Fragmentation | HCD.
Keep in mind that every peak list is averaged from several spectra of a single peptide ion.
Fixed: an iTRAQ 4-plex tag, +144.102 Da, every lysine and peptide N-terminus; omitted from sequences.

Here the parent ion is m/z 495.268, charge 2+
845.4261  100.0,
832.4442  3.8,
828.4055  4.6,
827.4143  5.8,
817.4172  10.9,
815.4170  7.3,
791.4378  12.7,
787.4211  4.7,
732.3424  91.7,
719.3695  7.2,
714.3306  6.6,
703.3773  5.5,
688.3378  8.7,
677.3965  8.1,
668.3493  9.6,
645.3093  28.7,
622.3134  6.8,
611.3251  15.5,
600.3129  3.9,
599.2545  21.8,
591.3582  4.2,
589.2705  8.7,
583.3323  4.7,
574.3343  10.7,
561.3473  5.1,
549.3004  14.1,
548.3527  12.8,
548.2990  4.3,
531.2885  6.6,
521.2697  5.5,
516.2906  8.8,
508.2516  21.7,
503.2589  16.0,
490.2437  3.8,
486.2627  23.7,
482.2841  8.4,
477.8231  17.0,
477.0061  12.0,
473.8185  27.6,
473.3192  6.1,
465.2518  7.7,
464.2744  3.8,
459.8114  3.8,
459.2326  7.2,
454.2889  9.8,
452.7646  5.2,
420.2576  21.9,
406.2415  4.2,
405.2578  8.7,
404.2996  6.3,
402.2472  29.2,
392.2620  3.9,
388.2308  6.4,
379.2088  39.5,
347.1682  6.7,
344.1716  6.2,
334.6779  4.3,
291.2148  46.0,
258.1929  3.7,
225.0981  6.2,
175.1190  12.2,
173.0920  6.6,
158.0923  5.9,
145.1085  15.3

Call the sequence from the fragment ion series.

The precursor ion at m/z 495.268 carries charge 2+, so its neutral mass is 988.521 Da.

y fragments, read from the C-terminus, starting with one water and one proton (19.018):
y1 175.1190: +156.1012 = R
y3 379.2088: +204.0898 = a gap that fits F + G (order open)
y4 508.2516: +129.0428 = E
y5 645.3093: +137.0577 = H
y6 732.3424: +87.0331 = S
From the last y ion to the whole peptide (MH+): 257.19 = L/I with the terminal +144.10

b series, N-terminal end first, starting from the mass of a proton (1.007):
b1 258.1929: +257.1856 = L/I with the terminal +144.10
b3 482.2841: +224.0912 = a gap that fits H + S (order open)
b4 611.3251: +129.0410 = E
b5 668.3493: +57.0242 = G
b6 815.4170: +147.0677 = F
From the end of the b ladder to the whole peptide (MH+, less water): 156.10 = R

The spectrum matches LSHEGFR, whose calculated mass is 988.521 Da. Telling L from I takes more than these masses.

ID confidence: very high
What each peak is: 145.1085 [tag ion] | 158.0923 [y1-NH3] | 175.1190 [y1] | 258.1929 [b1] | 334.6779 [b5²⁺] | 379.2088 [y3] | 454.2889 [a3] | 464.2744 [b3-H2O] | 482.2841 [b3] | 486.2627 [prec-H2O²⁺] | 490.2437 [y4-H2O] | 508.2516 [y4] | 583.3323 [a4] | 611.3251 [b4] | 645.3093 [y5] | 668.3493 [b5] | 714.3306 [y6-H2O] | 732.3424 [y6] | 787.4211 [a6] | 815.4170 [b6]